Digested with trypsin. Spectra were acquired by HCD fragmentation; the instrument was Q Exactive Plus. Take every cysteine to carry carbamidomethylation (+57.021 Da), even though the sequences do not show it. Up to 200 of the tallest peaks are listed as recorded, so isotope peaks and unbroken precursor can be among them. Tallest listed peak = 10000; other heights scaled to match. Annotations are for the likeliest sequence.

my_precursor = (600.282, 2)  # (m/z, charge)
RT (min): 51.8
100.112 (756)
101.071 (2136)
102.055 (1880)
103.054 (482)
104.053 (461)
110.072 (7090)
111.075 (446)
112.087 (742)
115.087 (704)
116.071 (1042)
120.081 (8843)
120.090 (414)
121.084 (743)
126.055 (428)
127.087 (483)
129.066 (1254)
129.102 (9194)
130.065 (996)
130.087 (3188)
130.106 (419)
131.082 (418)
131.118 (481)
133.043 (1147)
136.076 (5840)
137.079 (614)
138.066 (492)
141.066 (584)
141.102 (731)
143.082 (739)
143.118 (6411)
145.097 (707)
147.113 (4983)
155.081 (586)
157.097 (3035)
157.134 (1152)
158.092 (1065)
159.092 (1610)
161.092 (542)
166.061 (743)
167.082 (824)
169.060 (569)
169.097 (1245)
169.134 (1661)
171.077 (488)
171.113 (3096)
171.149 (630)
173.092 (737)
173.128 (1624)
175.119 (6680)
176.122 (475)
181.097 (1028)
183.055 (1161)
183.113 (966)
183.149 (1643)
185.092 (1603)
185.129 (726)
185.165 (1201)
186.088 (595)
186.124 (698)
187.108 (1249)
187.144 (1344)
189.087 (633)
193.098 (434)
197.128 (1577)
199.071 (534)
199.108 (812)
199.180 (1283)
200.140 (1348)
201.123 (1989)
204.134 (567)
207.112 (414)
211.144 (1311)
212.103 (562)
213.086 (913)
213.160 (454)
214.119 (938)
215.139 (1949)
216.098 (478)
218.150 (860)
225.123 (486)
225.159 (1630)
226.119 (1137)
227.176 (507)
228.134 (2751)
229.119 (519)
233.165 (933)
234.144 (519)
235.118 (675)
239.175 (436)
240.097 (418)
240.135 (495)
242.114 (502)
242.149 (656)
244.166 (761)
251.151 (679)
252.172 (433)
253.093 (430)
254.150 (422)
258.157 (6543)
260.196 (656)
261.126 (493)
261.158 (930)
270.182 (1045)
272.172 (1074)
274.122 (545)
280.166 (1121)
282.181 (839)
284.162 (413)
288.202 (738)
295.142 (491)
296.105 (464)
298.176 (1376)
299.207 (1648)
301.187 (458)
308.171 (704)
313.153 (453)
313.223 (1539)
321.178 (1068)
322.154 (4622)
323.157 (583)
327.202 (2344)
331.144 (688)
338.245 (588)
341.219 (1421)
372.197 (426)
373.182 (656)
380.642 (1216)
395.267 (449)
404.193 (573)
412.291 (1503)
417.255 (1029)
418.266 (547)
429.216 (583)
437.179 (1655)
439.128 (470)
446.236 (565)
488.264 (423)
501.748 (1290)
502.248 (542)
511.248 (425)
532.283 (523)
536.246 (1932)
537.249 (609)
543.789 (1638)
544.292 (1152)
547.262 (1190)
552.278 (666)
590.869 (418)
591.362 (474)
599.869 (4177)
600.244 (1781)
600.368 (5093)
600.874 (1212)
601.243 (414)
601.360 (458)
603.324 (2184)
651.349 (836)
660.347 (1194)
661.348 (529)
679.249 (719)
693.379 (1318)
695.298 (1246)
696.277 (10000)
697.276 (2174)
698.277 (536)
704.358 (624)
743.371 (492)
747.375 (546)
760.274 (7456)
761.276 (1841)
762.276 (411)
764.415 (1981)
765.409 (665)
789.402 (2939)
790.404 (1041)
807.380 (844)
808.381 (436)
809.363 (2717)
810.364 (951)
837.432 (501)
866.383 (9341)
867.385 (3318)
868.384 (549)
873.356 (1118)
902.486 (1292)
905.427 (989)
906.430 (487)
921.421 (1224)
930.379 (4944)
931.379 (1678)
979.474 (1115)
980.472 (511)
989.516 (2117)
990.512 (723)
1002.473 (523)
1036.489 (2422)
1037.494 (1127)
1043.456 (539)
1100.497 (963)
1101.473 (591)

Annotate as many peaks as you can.
175.119 -> y1 +R | 322.154 -> y2 +M[+15.9949] | 437.179 -> y3 +D | 760.274 -> y5 +CY | 380.642 -> y5 2+ | 873.356 -> y6 +I | 930.379 -> y7 +G | 1043.456 -> y8 +L | 1100.497 -> y9 +G | 157.097 -> b2 +VG | 270.182 -> b3 +L | 327.202 -> b4 +G | 158.092 -> y1-NH3 | 258.157 -> y2-CH4SO | 373.182 -> y3-CH4SO | 536.246 -> y4-CH4SO | 696.277 -> y5-CH4SO | 809.363 -> y6-CH4SO | 866.383 -> y7-CH4SO | 1036.489 -> y9-CH4SO | 252.172 -> b3-H2O | 129.102 -> a2 | 299.207 -> a4 | 228.134 -> int. GLG | 331.144 -> int. GIC | 341.219 -> int. GLGI | 439.128 -> int. CYD | 104.053 -> immonium M | 112.087 -> immonium R-NH3 | 133.043 -> immonium C(cam) | 136.076 -> immonium Y | 130.106 -> a2 isotope | 137.079 -> immonium Y isotope | 176.122 -> y1 isotope | 323.157 -> y2 isotope | 537.249 -> y4-CH4SO isotope | 697.276 -> y5-CH4SO isotope | 698.277 -> y5-CH4SO 2nd isotope | 761.276 -> y5 isotope | 762.276 -> y5 2nd isotope | 810.364 -> y6-CH4SO isotope | 867.385 -> y7-CH4SO isotope | 868.384 -> y7-CH4SO 2nd isotope | 931.379 -> y7 isotope | 1037.494 -> y9-CH4SO isotope

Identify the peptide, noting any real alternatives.
VGLGICYDM[+15.9949]R, 0.99